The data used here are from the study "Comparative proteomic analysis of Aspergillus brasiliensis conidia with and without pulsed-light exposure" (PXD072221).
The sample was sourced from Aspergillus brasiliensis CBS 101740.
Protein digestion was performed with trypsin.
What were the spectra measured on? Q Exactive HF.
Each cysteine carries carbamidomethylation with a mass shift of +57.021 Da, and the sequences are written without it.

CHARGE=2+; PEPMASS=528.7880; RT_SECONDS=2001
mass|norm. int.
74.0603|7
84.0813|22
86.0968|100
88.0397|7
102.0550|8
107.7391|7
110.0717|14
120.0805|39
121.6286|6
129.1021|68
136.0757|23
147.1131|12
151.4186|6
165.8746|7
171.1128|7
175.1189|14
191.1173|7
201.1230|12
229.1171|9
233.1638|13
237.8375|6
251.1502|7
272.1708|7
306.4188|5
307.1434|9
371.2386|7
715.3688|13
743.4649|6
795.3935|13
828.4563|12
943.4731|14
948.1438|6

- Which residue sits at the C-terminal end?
  Arginine, R.

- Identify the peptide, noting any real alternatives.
  IDLSEQPVR, probability 0.99

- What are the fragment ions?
  86.10 imm. L/I, 88.04 imm. D, 102.06 imm. E, 175.12 y1, 201.12 a2, 229.12 b2, 371.24 y3, 715.37 y6, 828.46 y7, 943.47 y8